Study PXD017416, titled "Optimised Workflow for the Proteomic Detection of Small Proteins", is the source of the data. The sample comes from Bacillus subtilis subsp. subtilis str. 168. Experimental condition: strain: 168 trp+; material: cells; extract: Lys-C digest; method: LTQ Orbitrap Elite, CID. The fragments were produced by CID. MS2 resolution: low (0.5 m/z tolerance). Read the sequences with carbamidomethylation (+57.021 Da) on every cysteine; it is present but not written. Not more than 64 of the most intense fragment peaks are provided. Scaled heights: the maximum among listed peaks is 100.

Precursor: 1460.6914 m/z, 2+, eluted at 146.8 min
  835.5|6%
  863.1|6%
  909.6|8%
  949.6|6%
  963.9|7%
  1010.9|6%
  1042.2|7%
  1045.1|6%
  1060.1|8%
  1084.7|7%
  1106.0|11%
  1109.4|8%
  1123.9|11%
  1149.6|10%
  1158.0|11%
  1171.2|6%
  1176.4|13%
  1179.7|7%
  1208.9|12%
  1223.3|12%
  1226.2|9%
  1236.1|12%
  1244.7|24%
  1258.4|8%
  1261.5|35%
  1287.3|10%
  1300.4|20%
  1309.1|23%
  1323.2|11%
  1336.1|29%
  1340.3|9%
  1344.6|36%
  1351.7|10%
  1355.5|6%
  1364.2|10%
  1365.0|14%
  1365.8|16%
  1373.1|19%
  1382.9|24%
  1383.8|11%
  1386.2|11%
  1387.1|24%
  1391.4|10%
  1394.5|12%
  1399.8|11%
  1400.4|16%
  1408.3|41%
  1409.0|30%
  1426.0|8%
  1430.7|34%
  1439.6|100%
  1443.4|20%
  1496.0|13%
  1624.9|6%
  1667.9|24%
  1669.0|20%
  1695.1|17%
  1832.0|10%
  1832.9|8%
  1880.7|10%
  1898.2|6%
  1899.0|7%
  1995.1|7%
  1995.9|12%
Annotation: b8-NH3 (909.6), b16^2+ (949.6), y21^2+ (1176.4), b10-H2O (1208.9), y23^2+ (1261.5), b23^2+ (1344.6), b11-H2O (1365.0), b11-NH3 (1365.8), b11 (1382.9), b11 M+1 (1383.8), b25^2+ (1408.3), y14 (1426.0), b12 (1496.0), b14 (1667.9), b14 M+1 (1669.0), y16 (1695.1), y17 (1832.0), y17 M+1 (1832.9), b16 (1898.2), b16 M+1 (1899.0), y18 (1995.1)
Putative peptide: [Carbamyl]-IQDAVLNEYHRLGDTEALEFEEAGAS [more likely than not]
Neutral mass: 2919.368 Da